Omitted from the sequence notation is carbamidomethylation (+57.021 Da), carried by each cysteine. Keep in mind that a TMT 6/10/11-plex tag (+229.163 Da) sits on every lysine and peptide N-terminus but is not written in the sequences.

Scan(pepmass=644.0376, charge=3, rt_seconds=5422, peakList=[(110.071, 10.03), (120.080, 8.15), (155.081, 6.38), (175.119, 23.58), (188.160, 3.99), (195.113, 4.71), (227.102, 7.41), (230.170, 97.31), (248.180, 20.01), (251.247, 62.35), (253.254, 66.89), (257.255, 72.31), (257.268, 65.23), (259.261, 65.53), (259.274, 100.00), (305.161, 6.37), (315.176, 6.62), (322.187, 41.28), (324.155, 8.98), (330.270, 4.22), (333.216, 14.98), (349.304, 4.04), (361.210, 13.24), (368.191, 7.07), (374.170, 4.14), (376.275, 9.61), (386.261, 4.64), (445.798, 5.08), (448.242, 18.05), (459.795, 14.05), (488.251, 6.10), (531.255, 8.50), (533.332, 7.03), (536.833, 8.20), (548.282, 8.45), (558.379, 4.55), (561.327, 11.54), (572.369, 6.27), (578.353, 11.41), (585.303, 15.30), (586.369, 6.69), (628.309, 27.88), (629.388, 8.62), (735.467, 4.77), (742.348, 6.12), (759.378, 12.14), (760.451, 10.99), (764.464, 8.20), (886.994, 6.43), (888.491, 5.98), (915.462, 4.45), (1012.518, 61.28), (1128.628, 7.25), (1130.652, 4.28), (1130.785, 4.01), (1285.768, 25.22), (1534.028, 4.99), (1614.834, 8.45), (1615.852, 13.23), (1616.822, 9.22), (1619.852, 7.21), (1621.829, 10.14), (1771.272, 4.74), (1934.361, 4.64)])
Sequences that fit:
* MSLKPGVNPPEFR | firm
Modifications: only the fixed ones
Elemental formula: C82[13C]8H146N20[15N]2O22S
Monoisotopic mass: 1929.0912 Da
Explained intensity: 40%
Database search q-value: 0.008
Protein's organism: Mytilus galloprovincialis
Order not fixed by the main ion series: P10-E11
Peaks accounted for: 120.080 (Imm-F); 175.119 (y1); 230.170 (whole tag); 305.161 (y2-NH3); 322.187 (y2); 324.155 (int PPE); 333.216 (a1); 361.210 (b1); 368.191 (int PGVN); 374.170 (int PEF); 448.242 (b2); 459.795 (b4++); 531.255 (y4-NH3); 533.332 (a3); 536.833 (b6++); 548.282 (y4); 558.379 (int SLK); 561.327 (b3); 586.369 (b7++); 628.309 (y5-NH3); 742.348 (y6-NH3); 759.378 (y6); 915.462 (y8); 1012.518 (y9); 1285.768 (b8)

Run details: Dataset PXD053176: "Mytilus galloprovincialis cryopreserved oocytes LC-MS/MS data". The sample is from Mytilus galloprovincialis. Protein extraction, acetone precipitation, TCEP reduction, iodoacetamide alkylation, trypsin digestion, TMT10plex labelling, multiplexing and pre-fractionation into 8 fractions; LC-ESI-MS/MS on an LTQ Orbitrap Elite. Sample conditions: material: oocytes; multiplexed conditions: seawater control, DMSO 1.5 M, ethylene glycol 1.5 M, each cryoprotectant with flash freezing or monitored slow freezing; fraction: 8. Proteolysis: trypsin. Mass spectrometer used: LTQ Orbitrap Elite.